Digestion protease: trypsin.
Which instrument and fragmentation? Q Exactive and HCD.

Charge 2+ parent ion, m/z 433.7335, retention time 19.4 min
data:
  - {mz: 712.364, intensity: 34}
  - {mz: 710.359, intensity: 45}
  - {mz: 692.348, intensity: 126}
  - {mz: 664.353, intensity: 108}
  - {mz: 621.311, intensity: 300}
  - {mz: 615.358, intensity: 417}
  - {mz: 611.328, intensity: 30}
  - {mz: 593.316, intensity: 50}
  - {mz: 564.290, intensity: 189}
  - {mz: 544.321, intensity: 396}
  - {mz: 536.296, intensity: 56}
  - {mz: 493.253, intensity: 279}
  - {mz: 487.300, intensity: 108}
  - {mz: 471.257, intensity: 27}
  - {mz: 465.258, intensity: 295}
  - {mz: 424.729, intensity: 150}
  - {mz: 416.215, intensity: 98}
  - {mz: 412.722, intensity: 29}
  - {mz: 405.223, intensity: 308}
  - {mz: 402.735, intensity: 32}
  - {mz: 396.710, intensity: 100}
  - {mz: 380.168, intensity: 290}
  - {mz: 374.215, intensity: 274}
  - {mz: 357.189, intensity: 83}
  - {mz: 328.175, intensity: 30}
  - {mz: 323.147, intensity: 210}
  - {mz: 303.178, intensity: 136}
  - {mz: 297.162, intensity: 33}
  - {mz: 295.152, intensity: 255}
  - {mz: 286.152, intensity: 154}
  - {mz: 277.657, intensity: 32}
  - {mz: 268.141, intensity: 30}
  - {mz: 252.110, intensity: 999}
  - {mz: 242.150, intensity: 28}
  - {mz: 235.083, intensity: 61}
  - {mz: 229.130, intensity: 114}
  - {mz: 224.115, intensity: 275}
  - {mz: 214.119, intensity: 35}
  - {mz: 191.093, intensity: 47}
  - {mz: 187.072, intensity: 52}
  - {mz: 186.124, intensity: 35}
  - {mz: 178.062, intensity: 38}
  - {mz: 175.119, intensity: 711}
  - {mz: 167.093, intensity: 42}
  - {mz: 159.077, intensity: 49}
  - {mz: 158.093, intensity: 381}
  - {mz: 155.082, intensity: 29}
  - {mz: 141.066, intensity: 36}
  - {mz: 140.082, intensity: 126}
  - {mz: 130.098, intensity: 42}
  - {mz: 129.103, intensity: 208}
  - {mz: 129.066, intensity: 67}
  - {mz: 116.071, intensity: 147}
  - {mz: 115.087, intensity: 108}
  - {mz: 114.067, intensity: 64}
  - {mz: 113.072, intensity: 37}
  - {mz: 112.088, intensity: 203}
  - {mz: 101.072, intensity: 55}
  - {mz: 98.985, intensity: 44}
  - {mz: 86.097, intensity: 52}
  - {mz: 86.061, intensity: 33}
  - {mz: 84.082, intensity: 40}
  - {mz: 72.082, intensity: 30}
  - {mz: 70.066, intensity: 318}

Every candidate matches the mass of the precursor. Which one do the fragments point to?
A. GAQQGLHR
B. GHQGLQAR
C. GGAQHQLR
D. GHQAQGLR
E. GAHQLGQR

Option B: GHQGLQAR.

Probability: 0.98
Annotated peaks: 86.097: immonium L/I, 101.072: immonium Q, 112.088: immonium R-NH3, 158.093: y1-NH3, 167.093: a2, 175.119: y1, 229.130: y2-NH3, 242.150: int. LQ, 295.152: a3, 323.147: b3, 357.189: y3-NH3, 374.215: y3, 380.168: b4, 396.710: y7-NH3^2+, 405.223: y7^2+, 424.729: p-H2O^2+, 465.258: a5, 487.300: y4, 493.253: b5, 544.321: y5, 593.316: a6, 621.311: b6, 664.353: a7, 692.348: b7